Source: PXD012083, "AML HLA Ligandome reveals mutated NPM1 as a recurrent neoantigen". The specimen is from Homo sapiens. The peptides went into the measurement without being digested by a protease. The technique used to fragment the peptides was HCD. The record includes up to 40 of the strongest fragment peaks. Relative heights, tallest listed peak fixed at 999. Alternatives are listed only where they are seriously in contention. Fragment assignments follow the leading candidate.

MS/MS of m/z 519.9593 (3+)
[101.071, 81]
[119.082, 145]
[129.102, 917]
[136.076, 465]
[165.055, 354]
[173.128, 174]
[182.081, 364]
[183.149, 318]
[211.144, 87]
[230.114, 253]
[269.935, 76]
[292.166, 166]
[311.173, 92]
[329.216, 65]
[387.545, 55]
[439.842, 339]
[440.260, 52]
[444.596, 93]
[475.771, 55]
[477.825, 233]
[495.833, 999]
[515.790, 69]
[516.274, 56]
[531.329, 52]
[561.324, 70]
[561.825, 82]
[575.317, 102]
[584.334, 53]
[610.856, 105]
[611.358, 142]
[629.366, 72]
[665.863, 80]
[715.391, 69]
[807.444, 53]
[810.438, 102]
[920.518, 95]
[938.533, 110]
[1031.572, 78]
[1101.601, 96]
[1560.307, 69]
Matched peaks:
182.08	y1 +Y
810.44	y7
938.53	y8 +K
1101.60	y9 +Y
665.86	y11(2+) +TQ
715.39	y12(2+) +V
329.22	b3 +KVT
531.33	b9(2+)
920.52	y8-18
211.14	b2-17
101.07	Imm-Q
136.08	Imm-Y
Ranking:
1) KVTQYKKGKDSLY (near certain, 99%)
Modifications: none
Monoisotopic mass: 1556.8562 Da
Matched intensity: 24%
Bonds covered: 8 of 12
Neutral mass: 1556.856 Da
Residues the ladder does not order: K7-K9, D10-L12